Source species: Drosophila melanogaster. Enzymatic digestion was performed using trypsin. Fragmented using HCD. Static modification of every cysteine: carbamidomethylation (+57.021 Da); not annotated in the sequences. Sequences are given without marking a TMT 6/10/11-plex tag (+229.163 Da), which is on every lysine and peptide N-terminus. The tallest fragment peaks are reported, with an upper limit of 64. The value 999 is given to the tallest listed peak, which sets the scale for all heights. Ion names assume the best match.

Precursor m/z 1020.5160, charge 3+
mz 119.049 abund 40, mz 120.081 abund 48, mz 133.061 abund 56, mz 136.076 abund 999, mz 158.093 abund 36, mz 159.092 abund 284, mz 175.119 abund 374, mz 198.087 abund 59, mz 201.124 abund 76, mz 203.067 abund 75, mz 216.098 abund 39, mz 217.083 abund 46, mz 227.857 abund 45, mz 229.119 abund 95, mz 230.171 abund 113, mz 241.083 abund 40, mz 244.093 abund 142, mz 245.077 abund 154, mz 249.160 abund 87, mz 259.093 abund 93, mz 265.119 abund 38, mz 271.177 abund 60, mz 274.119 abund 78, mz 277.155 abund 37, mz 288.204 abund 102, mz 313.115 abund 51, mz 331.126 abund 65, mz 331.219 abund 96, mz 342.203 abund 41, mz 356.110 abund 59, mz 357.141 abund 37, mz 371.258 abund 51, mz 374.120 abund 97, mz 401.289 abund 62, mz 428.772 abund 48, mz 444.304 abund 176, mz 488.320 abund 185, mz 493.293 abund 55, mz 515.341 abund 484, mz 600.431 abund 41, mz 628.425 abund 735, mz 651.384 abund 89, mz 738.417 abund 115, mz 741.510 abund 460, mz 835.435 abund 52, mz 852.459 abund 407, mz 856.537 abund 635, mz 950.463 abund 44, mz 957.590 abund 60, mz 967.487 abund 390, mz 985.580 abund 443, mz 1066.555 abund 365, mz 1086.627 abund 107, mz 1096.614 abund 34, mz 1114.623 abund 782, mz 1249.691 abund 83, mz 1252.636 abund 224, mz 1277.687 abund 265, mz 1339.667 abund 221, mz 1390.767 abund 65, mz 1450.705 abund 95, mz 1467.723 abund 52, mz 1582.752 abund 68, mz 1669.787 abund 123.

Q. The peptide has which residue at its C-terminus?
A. The residue is arginine (R).

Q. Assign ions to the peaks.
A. {"imm(Y)": 136.076, "y1-NH3": 158.093, "imm(W)": 159.092, "y1": 175.119, "int QS-H2O": 198.087, "int LS": 201.124, "int SD": 203.067, "int QS": 216.098, "int DE-CO": 217.083, "int LD": 229.119, "intact tag": 230.171, "int EE-H2O": 241.083, "int DQ": 244.093, "int DE": 245.077, "int YL-CO": 249.160, "int EE": 259.093, "y2-NH3": 271.177, "int SW": 274.119, "int YL": 277.155, "y2": 288.204, "int SDQ-H2O": 313.115, "int SDQ": 331.126, "b1": 331.219, "int LLD": 342.203, "int DEE-H2O": 356.110, "int DEE": 374.120, "y3": 401.289, "b2": 444.304, "y4": 488.320, "b3": 515.341, "a4": 600.431, "b4": 628.425, "y5": 651.384, "y6": 738.417, "b5": 741.510, "y7-NH3": 835.435, "y7": 852.459, "b6": 856.537, "y8-NH3": 950.463, "a7": 957.590, "y8": 967.487, "b7": 985.580, "y9": 1066.555, "a8": 1086.627, "b8-H2O": 1096.614, "b8": 1114.623, "a9": 1249.691, "y10": 1252.636, "b9": 1277.687, "y11": 1339.667, "b10": 1390.767, "y12-NH3": 1450.705, "y12": 1467.723, "y13": 1582.752, "y14": 1669.787}

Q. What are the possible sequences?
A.
1. TLALLDEEYLSDQSWVDNSYSLIR (high)

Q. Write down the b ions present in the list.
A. b1, b2, b3, b4, b5, b6, b7, b8, b9 and b10.

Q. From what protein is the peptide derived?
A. Presequence protease, mitochondrial (CG3107, Q9V9E3), residues 300 to 323.